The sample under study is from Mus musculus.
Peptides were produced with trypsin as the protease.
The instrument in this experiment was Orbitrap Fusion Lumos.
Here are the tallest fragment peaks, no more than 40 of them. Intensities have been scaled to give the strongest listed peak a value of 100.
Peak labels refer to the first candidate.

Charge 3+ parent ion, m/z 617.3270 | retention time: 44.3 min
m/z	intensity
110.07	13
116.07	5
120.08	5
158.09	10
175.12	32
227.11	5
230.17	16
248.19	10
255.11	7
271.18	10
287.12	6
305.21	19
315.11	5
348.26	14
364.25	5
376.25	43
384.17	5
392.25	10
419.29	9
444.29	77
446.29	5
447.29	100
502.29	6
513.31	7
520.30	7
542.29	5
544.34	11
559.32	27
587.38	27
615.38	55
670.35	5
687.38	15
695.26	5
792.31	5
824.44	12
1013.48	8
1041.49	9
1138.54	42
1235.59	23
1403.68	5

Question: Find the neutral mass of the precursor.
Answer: 1848.959 Da; that is (m/z − 1.00728) times 3.

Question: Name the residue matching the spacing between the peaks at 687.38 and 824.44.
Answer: The gap equals 137.06 and corresponds to histidine (H), which has a residue mass of 137.06.

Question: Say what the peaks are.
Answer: 447.29 -> b2, 444.29 -> y4, 615.38 -> b4, 376.25 -> b1, 1138.54 -> y10, 175.12 -> y1, 587.38 -> a4, 559.32 -> y5, 1235.59 -> y11, 305.21 -> tag ion, 687.38 -> y6, 348.26 -> a1, 110.07 -> imm(H), 824.44 -> y7, 544.34 -> b3, 271.18 -> y2-NH3, 158.09 -> y1-NH3, 419.29 -> a2, 1041.49 -> y9, 670.35 -> y6-NH3, 315.11 -> internal PGC[+57.0215], 1403.68 -> y13, 542.29 -> y5-NH3, 695.26 -> internal PGC[+57.0215]HQN[+0.9840]

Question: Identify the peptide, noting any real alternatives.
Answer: [+304.2071]-AAPAPPGC[+57.0215]HQN[+0.9840]GVIR [almost certain, 99%]

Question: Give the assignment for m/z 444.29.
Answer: The signal at m/z 444.29 is annotated y4: the last 4 residues (GVIR), charge 1+.

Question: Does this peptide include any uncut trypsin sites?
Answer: Count: 0.